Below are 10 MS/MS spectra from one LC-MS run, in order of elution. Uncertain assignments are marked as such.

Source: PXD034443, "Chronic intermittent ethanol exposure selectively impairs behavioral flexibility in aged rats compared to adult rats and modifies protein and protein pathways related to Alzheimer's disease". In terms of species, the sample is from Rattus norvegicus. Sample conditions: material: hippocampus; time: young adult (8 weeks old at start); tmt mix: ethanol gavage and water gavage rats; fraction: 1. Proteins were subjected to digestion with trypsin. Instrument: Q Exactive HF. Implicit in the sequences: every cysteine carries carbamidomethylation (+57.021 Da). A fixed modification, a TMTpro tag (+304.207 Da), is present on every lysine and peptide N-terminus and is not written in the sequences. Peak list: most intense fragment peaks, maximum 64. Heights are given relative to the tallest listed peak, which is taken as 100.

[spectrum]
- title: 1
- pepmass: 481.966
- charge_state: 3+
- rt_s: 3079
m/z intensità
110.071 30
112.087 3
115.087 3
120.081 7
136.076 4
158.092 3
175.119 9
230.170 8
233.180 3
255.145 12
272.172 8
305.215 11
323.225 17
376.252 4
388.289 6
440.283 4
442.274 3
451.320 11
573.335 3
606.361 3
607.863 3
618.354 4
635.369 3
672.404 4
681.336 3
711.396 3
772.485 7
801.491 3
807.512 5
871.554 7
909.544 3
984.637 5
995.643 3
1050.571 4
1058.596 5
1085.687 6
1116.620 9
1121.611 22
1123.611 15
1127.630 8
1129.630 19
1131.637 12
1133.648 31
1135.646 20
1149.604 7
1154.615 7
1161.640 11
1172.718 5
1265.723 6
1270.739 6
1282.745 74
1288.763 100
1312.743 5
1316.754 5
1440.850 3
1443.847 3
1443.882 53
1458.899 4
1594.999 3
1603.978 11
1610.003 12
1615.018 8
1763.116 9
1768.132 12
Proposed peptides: no peptide assigned
Neutral mass: 1442.876 Da

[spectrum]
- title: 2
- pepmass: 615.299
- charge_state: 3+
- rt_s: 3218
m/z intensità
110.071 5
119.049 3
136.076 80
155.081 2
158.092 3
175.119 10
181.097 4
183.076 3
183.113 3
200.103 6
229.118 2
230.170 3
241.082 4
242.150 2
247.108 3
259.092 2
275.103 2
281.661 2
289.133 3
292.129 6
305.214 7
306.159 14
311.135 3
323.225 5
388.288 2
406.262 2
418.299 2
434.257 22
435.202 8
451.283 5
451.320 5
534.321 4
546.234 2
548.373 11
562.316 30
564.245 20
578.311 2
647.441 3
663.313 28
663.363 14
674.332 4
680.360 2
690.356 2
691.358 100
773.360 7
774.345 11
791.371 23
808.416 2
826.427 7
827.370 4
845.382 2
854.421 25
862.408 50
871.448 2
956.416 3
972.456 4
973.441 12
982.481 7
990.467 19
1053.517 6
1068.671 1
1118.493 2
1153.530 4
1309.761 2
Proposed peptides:
1. EQEYQAQVEEMR [firm]
Modifications: only the fixed ones | Molecular formula: C71[13C]7H123N19[15N]2O28S | Cleavages seen: 11 of 11 | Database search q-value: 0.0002 | Taxon: Rattus norvegicus | Neutral mass: 1842.875 Da | Residues whose order the peaks leave open: none
Identified fragments: 691.358: b3 | 136.076: imm Y | 862.408: y7 | 562.316: b2 | 663.313: y5 | 854.421: b4 | 791.371: y6 | 434.257: b1 | 564.245: y4 | 990.467: y8 | 306.159: y2 | 663.363: a3 | 973.441: y8-NH3 | 774.345: y6-NH3 | 175.119: y1 | 435.202: y3 | 982.481: b5 | 305.214: intact tag | 826.427: a4 | 773.360: y6-H2O | 200.103: internal QA | 292.129: internal YQ | 1053.517: b6 | 674.332: b3-NH3 | 241.082: internal EE-H2O | 1153.530: y9 | 534.321: a2 | 972.456: y8-H2O | 289.133: y2-NH3 | 158.092: y1-NH3 | 546.234: y4-H2O | 259.092: internal EE | 406.262: a1 | 845.382: y7-NH3 | 229.118: internal VE

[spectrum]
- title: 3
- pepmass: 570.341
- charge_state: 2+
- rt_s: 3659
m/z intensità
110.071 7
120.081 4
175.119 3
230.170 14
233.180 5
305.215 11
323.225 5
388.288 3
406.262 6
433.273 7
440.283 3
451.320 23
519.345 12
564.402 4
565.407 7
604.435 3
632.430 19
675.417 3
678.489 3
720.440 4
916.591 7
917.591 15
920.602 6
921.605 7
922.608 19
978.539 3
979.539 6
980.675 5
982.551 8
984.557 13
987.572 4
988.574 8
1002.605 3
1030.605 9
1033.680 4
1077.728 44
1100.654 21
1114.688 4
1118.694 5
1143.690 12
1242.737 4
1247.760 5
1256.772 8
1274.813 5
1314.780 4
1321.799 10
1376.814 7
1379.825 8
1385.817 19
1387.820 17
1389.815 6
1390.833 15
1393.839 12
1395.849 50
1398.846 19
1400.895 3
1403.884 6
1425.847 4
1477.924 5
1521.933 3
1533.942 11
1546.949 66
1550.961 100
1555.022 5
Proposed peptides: unknown
Neutral mass: 1138.667 Da

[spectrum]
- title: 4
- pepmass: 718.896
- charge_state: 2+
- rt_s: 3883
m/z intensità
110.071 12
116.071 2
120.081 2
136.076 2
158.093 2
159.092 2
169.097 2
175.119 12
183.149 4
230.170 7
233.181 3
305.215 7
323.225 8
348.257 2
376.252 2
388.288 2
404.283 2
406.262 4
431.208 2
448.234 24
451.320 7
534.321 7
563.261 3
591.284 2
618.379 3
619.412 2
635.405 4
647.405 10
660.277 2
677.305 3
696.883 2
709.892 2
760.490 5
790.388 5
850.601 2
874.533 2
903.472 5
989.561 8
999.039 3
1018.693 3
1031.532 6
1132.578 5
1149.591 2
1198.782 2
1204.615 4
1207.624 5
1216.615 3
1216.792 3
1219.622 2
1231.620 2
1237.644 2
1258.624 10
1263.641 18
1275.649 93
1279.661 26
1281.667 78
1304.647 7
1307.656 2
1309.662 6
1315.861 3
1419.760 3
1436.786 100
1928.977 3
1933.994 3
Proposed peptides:
1. TQILNDCLR [firm]
Modifications: only the fixed ones | Molecular formula: C54[13C]7H106N16[15N]2O19S | Cleavages seen: 8 of 8 | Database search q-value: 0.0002 | Taxon: Rattus norvegicus | Neutral mass: 1435.777 Da | Residues whose order the peaks leave open: none
Identified fragments: 1436.786: prec | 448.234: y3 | 175.119: y1 | 647.405: b3 | 989.561: b6 | 305.215: intact tag | 534.321: b2 | 1031.532: y8 | 760.490: b4 | 790.388: y6 | 903.472: y7 | 406.262: b1 | 563.261: y4 | 677.305: y5 | 660.277: y5-NH3 | 874.533: b5 | 709.892: prec-H2O++ | 1149.591: b7 | 158.093: y1-NH3 | 431.208: y3-NH3 | 619.412: a3

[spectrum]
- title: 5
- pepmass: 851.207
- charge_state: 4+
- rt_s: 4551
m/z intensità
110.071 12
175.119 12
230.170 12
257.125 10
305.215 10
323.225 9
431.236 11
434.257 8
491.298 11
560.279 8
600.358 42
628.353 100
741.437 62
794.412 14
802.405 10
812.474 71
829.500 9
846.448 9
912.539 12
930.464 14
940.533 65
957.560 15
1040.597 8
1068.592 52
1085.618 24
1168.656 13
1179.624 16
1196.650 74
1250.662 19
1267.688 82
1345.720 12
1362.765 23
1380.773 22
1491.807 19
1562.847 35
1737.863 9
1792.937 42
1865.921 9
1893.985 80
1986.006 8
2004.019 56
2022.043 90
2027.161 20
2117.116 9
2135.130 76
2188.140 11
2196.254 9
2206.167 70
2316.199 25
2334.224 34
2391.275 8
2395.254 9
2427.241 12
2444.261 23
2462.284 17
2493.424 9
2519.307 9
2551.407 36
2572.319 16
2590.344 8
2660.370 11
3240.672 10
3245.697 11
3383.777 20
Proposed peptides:
1. WHLAQQQAIQTTEAEKQELEQQR [firm]
Modifications: only the fixed ones | Molecular formula: C135[13C]14H239N39[15N]4O47 | Cleavages seen: 20 of 22 | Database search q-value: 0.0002 | Taxon: Rattus norvegicus | Neutral mass: 3400.799 Da | Residues whose order the peaks leave open: E18-L19
Identified fragments: 628.353: b2 | 2022.043: y14 | 1267.688: b8 | 1893.985: y13 | 2135.130: y15 | 1196.650: b7 | 812.474: b4 | 2206.167: y16 | 940.533: b5 | 741.437: b3 | 2004.019: y14-H2O | 1068.592: b6 | 600.358: a2 | 1792.937: y12 | 1562.847: y10 | 2334.224: y17 | 2316.199: y17-H2O | 2444.261: y18-H2O | 1362.765: y8 | 1380.773: b9 | 1250.662: b8-NH3 | 1491.807: y9 | 2462.284: y18 | 2572.319: y19-H2O | 1179.624: b7-NH3 | 930.464: y7 | 1168.656: a7 | 110.071: imm H | 912.539: a5 | 175.119: y1 | 431.236: y3 | 491.298: b1 | 2188.140: y16-H2O | 802.405: y6 | 257.125: internal QQ | 305.215: intact tag | 846.448: y11++ | 2117.116: y15-H2O | 1040.597: a6 | 560.279: y4 | 2590.344: y19

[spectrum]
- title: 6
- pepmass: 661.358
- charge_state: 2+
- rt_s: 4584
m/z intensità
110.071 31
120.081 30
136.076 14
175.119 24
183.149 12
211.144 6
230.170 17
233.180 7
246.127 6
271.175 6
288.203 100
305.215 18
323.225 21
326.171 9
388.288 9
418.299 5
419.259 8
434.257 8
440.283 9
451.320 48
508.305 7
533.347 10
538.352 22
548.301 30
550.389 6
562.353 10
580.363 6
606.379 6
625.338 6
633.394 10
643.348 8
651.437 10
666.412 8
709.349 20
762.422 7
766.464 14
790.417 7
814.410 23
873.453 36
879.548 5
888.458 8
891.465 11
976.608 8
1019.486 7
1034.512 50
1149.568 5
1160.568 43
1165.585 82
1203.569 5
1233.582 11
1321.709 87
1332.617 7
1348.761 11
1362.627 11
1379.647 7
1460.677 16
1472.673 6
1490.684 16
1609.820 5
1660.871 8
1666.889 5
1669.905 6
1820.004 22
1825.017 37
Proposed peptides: unidentified
Neutral mass: 1320.701 Da

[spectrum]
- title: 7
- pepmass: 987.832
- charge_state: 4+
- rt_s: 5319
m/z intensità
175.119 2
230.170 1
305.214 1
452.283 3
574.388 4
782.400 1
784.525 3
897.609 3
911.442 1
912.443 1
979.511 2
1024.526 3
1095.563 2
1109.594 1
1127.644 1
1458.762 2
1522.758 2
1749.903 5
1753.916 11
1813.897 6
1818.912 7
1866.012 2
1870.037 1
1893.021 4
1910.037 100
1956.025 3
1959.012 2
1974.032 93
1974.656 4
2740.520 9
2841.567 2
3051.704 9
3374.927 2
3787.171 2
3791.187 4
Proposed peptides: none found
Neutral mass: 3947.299 Da

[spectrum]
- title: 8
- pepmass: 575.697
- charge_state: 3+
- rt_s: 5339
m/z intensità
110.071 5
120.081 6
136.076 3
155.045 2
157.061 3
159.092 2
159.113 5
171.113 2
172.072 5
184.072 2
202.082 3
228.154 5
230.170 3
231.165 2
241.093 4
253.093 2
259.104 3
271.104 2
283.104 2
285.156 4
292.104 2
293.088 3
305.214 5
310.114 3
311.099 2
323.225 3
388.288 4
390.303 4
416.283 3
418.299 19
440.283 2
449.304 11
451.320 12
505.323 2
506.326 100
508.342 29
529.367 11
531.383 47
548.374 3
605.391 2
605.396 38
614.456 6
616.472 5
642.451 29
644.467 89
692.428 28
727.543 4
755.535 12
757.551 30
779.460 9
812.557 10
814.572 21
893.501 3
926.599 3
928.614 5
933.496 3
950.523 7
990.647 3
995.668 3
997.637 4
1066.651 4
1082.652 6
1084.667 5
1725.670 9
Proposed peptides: no reliable match
Neutral mass: 1724.069 Da

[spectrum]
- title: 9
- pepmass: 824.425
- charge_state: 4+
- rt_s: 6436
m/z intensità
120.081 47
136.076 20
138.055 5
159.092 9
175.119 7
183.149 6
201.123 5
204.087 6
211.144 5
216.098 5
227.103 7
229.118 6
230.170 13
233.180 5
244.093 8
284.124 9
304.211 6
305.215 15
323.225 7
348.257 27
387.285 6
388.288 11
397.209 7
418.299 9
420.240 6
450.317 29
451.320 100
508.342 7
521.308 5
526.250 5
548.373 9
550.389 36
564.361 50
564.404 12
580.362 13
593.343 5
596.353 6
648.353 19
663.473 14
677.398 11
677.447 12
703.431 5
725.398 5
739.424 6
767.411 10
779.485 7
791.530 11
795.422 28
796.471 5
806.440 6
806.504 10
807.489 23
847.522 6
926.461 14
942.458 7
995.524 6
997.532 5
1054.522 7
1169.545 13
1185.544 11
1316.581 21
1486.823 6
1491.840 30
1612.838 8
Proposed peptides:
1. DLDFMQDM[+15.9949]PEGLLLDSDTFGALVK [good]
Modifications: oxidation on M8 | Molecular formula: C134[13C]14H234N28[15N]4O47S2 | Cleavages seen: 11 of 23 | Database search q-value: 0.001 | Taxon: Rattus norvegicus | Neutral mass: 3293.671 Da | Residues whose order the peaks leave open: L2-D3, P9-F19, G20-A21
Identified fragments: 451.320: y1 | 120.081: imm F | 550.389: y2 | 795.422: b4 | 1316.581: b8 | 648.353: b3 | 305.215: intact tag | 663.473: y3 | 926.461: b5 | 1169.545: b7 | 791.530: y5 | 284.124: internal PEG | 1054.522: b6 | 397.209: internal PEGL | 420.240: b1

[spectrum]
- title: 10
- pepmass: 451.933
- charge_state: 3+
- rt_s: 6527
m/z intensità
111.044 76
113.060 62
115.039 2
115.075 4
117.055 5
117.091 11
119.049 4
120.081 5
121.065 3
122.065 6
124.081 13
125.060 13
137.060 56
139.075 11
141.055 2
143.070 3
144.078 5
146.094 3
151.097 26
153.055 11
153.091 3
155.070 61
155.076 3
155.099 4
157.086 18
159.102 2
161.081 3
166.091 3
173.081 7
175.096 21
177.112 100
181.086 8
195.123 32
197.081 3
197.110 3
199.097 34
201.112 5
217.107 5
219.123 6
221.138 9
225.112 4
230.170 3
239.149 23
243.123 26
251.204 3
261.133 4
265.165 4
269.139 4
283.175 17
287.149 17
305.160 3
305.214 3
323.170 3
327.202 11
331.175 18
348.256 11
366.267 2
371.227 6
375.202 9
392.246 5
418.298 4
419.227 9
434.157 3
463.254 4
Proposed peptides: unknown
Neutral mass: 1352.777 Da